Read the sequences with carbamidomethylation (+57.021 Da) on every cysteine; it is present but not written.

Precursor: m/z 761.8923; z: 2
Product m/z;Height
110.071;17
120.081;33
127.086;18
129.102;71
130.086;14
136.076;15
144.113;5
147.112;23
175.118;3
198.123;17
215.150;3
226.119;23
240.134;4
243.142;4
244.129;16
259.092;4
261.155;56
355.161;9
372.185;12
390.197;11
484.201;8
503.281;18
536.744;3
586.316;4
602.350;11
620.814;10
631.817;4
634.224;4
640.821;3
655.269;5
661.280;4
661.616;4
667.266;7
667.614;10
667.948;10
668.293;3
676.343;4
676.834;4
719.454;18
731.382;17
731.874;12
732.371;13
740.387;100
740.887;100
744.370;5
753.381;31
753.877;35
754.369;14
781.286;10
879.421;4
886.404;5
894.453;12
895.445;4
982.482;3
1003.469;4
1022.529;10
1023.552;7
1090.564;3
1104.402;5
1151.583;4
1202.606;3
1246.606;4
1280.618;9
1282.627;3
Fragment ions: y1-H2O 129.102 | y1-NH3 130.086 | imm. Y 136.076 | a1 144.113 | y1 147.112 | a2 215.150 | b2-NH3 226.119 | b2 243.142 | y2-NH3 244.129 | y2 261.155 | b3-NH3 355.161 | b3 372.185 | y3 390.197 | b4-NH3 484.201 | y4 503.281 | y5 602.350 | b10++ 631.817 | y10++ 640.821 | y11++ 676.343 | y6 731.382 | precursor-NH3++ 753.381 | precursor-NH3++ iso1 753.877 | y7 894.453 | b8-NH3 1003.469 | y9 1151.583 | y10 1280.618
Possible peptides:
1. (+43.01)-KAEEKYEVLENK | 0.99
Modified residues: carbamylation on the N-terminus; Formula: C66H107N17O24; Precursor error: +1.7 ppm; Matched intensity: 46%; Backbone bonds with an ion: 10 of 11; Source protein: Structural maintenance of chromosomes protein 2 (SMC2, O95347); Organism: Homo sapiens; Neutral mass: 1521.770 Da; Stretches of unproven order: E4-K5

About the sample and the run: Sample organism: Homo sapiens. Sample details: strain: LoVo. Enzyme used for proteolysis: trypsin. Fragment ions were generated by HCD.